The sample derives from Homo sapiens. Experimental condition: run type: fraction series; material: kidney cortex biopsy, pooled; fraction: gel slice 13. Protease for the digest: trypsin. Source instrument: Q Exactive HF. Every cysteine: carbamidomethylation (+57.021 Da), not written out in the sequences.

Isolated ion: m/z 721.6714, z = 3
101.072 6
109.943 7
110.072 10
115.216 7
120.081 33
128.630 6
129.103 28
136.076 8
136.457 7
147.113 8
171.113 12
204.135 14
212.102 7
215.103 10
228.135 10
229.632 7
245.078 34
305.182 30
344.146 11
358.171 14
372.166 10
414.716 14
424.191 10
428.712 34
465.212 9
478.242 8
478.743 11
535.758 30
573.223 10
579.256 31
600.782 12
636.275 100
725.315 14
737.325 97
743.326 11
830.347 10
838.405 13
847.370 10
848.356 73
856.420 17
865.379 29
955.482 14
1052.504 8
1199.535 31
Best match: [+42.0106]-KHGCAFLVDEVQTGGGCTGK
Reliability: fairly high, 90%
Elemental formula: C90H143N27O31S2
Theoretical neutral mass: 2161.9885 Da
Precursor error: +1.8 ppm
Intensity explained: 86%
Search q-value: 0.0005
Protein match: 4-aminobutyrate aminotransferase, mitochondrial (ABAT, P80404)
Position in protein: 318-337
Peak identities:
101.072 6 Imm-Q
109.943 7 ?
110.072 10 Imm-H
115.216 7 ?
120.081 33 Imm-F
128.630 6 ?
129.103 28 y1-H2O
136.076 8 ?
136.457 7 ?
147.113 8 y1
171.113 12 b1
204.135 14 y2
212.102 7 ?
215.103 10 internal VD
228.135 10 internal VQ
229.632 7 ?
245.078 34 internal DE
305.182 30 y3
344.146 11 internal VDE
358.171 14 ?
372.166 10 b6++
414.716 14 ?
424.191 10 y9-H2O++
428.712 34 b7++
465.212 9 y4
478.242 8 b8++
478.743 11 ?
535.758 30 b9++
573.223 10 ?
579.256 31 y6
600.782 12 ?
636.275 100 y7
725.315 14 b6-H2O
737.325 97 y8
743.326 11 b6
830.347 10 ?
838.405 13 b7-H2O
847.370 10 y9-H2O
848.356 73 y9-NH3
856.420 17 b7
865.379 29 y9
955.482 14 b8
1052.504 8 b9-H2O
1199.535 31 b10